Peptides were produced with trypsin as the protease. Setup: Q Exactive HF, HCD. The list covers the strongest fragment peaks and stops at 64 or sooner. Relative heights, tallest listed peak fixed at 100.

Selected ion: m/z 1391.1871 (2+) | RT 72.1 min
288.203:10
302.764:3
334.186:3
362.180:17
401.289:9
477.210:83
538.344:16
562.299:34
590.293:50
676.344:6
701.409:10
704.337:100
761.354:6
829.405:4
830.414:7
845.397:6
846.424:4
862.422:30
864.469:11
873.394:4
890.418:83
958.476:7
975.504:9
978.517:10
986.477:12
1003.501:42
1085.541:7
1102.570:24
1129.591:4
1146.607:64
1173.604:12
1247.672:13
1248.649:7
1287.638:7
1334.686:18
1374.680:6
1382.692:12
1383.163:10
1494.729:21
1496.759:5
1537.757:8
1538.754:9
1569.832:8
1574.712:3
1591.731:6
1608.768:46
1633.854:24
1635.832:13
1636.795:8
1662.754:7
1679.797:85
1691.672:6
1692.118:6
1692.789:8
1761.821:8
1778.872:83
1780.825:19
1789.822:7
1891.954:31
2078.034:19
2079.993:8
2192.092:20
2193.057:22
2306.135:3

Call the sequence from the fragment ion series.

Converting the precursor at m/z 1391.1871 (2+) to neutral mass gives 2780.360 Da.

y ions read from the C-terminal end; the starting point is water plus a proton (19.018):
y2 288.203: +269.185 = maybe L/I + R; order not shown
y3 401.289: +113.086 = L/I
y4 538.344: +137.055 = H
y5 701.409: +163.065 = Y
y6 864.469: +163.060 = Y
y7 978.517: +114.048 = N
y9 1146.607: +168.090 = maybe A + P; order not shown
y11 1334.686: +188.079 = maybe G + M, or S + T; order not shown
y12 1494.729: +160.043 = C(+57.02)
y13 1608.768: +114.039 = N
y14 1679.797: +71.029 = A
y15 1778.872: +99.075 = V
y16 1891.954: +113.082 = L/I
y17 2078.034: +186.080 = W
y18 2192.092: +114.058 = N
Going from the last y ion to the whole peptide (MH+): 589.27 = residues left unassigned

b ladder, starting at 1.007 for a proton, read from the N-terminus:
b? 362.180: +361.173 = residues left unassigned
b? 477.210: +115.030 = D
b? 590.293: +113.083 = L/I
b? 704.337: +114.044 = N
b? 890.418: +186.081 = W
b? 1003.501: +113.083 = L/I
b? 1102.570: +99.069 = V
b? 1173.604: +71.034 = A
b? 1287.638: +114.034 = N

Reading, N- to C-terminus: [gap 361.173]DLNWLVANC[Carbamidomethyl][gap 188.079][gap 168.090]NYYHL[gap 269.185] (unresolved stretches are given as masses). L = Leu or Ile.

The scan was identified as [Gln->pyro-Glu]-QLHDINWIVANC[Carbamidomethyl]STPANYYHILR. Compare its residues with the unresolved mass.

[Gln->pyro-Glu]-QLH weighs 361.175, for the gap of 361.173.
ST weighs 188.080, for the gap of 188.079.
PA weighs 168.090, for the gap of 168.090.
LR weighs 269.185, for the gap of 269.185.
The whole peptide comes to 2780.349 Da, against 2780.360 measured.

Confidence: 0.99
Fragment annotation: b6 704.337; y14 1679.797; b4 477.210; y15 1778.872; b7 890.418; y9 1146.607; b5 590.293; y13 1608.768; b8 1003.501; a5 562.299; y16 1891.954; a7 862.422; b9 1102.570; y12 1494.729; y18 2192.092; y17 2078.034; y11 1334.686; b3 362.180; y4 538.344; b10 1173.604; b8-17 986.477; y6 864.469; y7 978.517; y5 701.409; y2 288.203; a8 975.504; y3 401.289; y15-17 1761.821; b9-17 1085.541; y14-17 1662.754; b11 1287.638; a6 676.344; y13-17 1591.731; y9-17 1129.591; b7-17 873.394; a3 334.186